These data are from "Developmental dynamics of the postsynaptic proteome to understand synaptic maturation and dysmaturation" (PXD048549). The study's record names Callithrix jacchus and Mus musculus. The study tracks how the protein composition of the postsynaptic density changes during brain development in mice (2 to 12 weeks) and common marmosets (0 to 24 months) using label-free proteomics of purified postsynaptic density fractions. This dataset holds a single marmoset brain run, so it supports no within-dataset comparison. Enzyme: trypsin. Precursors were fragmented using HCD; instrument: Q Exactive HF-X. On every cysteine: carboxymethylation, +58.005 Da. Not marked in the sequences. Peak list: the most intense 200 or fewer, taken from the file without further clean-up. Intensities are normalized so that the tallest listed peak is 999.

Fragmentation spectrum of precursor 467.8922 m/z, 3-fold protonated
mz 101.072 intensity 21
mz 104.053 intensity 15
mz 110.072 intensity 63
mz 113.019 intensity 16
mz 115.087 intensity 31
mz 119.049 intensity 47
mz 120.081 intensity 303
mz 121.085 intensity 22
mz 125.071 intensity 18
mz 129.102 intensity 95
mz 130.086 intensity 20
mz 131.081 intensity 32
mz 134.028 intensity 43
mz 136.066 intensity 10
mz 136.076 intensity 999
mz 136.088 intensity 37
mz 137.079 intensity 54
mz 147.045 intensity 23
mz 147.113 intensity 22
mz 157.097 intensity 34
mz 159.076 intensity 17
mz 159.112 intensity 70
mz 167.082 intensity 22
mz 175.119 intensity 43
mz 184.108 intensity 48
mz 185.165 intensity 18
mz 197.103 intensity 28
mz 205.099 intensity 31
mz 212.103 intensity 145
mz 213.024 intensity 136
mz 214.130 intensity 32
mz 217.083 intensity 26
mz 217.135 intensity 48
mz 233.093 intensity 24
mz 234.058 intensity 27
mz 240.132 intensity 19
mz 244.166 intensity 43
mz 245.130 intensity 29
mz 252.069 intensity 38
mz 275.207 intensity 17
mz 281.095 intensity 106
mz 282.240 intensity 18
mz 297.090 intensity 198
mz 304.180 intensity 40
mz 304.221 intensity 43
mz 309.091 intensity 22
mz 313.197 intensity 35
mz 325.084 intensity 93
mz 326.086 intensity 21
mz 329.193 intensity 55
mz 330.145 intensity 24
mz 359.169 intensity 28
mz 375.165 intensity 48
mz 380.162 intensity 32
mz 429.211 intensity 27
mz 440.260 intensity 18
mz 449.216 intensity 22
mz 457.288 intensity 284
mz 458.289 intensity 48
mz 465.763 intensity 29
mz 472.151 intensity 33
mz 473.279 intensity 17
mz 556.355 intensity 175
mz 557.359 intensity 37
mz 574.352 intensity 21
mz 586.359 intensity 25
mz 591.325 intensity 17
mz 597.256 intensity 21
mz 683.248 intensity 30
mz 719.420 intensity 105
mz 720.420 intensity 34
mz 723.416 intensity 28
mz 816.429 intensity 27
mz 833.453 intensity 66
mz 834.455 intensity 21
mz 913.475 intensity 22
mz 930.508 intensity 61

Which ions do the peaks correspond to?
| m/z | ion |
|---|---|
| 147.113 | y1 +K |
| 244.166 | y2 +P |
| 457.288 | y4 +GR |
| 556.355 | y5 +V |
| 719.420 | y6 +Y |
| 833.453 | y7 +N |
| 930.508 | y8 +P |
| 465.763 | y8^2 |
| 325.084 | b2 +YC |
| 472.151 | b3 +F |
| 683.248 | b5 +PN |
| 129.102 | y1-H2O |
| 130.086 | y1-NH3 |
| 440.260 | y4-NH3 |
| 816.429 | y7-NH3 |
| 913.475 | y8-NH3 |
| 297.090 | a2 |
| 157.097 | internal VG |
| 184.108 | internal PN-CO |
| 212.103 | internal PN |
| 214.130 | internal GR |
| 245.130 | internal FP |
| 281.095 | internal CF-CO |
| 309.091 | internal CF |
| 313.197 | internal VGR |
| 359.169 | internal FPN |
| 375.165 | internal PNY |
| 120.081 | immonium F |
| 136.076 | immonium Y |
| 121.085 | immonium F isotope |
| 137.079 | immonium Y isotope |
| 326.086 | b2 isotope |
| 458.289 | y4 isotope |
| 557.359 | y5 isotope |
| 720.420 | y6 isotope |
| 834.455 | y7 isotope |

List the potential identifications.
YCFPNYVGRPK
Confidence: 0.99

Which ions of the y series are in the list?
y1, y2, y4, y5, y6, y7 and y8.

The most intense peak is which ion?
m/z 136.076 is labelled immonium Y, which refers to the immonium ion of tyrosine.